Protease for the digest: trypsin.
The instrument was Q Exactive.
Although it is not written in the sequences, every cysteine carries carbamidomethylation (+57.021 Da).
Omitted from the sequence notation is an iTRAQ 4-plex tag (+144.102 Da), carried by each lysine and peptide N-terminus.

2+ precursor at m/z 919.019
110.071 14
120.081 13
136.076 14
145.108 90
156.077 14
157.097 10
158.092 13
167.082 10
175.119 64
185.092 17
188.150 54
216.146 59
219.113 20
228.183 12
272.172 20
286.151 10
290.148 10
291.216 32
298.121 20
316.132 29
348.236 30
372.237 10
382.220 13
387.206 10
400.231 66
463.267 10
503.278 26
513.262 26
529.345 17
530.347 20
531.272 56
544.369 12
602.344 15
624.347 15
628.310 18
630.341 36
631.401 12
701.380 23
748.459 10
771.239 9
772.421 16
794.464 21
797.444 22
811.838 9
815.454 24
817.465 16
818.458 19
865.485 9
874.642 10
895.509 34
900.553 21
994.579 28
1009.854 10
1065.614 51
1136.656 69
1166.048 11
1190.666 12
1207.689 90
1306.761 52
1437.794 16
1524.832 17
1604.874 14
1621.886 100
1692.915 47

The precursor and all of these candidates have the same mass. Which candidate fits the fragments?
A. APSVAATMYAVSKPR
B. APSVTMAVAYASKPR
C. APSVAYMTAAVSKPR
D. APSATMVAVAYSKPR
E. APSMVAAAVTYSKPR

The answer is E.

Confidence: 0.99
Marked peaks:
136.076,Y immonium
145.108,tag ion
157.097,internal PS-CO
158.092,y1-NH3
167.082,internal PS-H2O
175.119,y1
185.092,internal PS
188.150,a1
216.146,b1
272.172,y2
298.121,internal PSM-H2O
316.132,internal PSM
372.237,a3
382.220,b3-H2O
400.231,b3
503.278,a4
513.262,b4-H2O
531.272,b4
544.369,y3
602.344,a5
624.347,internal TYSK
630.341,b5
631.401,y4
701.380,b6
772.421,b7
794.464,y5
895.509,y6
994.579,y7
1065.614,y8
1136.656,y9
1190.666,y10-NH3
1207.689,y10
1306.761,y11
1437.794,y12
1524.832,y13
1621.886,y14